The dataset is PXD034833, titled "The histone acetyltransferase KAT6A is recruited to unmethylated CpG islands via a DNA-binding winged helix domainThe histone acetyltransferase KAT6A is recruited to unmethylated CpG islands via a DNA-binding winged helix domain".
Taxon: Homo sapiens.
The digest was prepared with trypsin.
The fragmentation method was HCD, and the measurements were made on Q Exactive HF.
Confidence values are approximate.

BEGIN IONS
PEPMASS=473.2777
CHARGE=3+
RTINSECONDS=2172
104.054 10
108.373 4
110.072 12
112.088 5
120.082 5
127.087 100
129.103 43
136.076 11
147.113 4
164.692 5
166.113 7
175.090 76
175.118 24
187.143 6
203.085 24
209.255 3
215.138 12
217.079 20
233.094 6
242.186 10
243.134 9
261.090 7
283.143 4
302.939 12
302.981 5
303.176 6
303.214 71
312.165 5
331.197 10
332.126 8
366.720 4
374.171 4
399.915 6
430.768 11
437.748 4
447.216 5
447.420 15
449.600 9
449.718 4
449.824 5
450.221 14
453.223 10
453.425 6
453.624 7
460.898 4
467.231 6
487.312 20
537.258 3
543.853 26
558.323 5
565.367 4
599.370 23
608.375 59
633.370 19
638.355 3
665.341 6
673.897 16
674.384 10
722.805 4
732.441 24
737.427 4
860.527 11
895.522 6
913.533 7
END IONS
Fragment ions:
mz,ion
175.090,a2
303.214,y2
608.375,y10²⁺
543.853,y9²⁺
175.118,y1
203.085,b2
732.441,y6
599.370,y10-H2O²⁺
487.312,y8²⁺
633.370,y5
673.897,y11²⁺
215.138,int(EL-CO)
860.527,y7
430.768,y7²⁺
104.054,imm. M
242.186,int(LK)
243.134,int(EL)
449.600,y11³⁺
332.126,b3
261.090,int(ME)
233.094,int(ME-CO)
112.088,imm. R-NH3
374.171,int(MEL)
366.720,y6²⁺
Candidates, best first:
#1 AMELLKVSKDKR 99%
Theoretical neutral mass: 1416.8123 Da | Precursor mass error: -0.7 ppm | Explained intensity: 55% | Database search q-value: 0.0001 | From protein: Large ribosomal subunit protein eL36 (RPL36, Q9Y3U8) | Position in protein: 57-68